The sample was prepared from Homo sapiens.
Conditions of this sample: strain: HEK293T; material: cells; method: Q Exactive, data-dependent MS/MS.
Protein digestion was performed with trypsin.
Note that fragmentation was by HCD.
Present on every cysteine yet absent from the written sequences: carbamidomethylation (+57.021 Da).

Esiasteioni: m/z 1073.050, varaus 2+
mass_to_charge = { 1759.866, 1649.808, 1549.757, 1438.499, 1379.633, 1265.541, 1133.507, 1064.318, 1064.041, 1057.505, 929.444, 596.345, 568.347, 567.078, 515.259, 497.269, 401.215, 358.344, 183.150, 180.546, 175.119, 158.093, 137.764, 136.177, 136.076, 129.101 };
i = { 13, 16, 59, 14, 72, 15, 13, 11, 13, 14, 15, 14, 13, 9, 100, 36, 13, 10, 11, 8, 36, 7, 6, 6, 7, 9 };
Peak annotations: 175.119 -> y1 +R, 401.215 -> y3 +PE, 515.259 -> y4 +N, 929.444 -> y7 +WLD, 1057.505 -> y8 +Q, 1379.633 -> y11 +NAH, 1549.757 -> y13 +AV, 497.269 -> b5, 596.345 -> b6 +V, 158.093 -> y1-NH3, 1759.866 -> y15-NH3, 183.150 -> a2, 568.347 -> a6, 1064.041 -> prec-H2O 2+
Match: PLGTQVAVNAHQWLDNPER
Match confidence: 90%
Intensity explained: 77%
Bonds covered: 8 of 18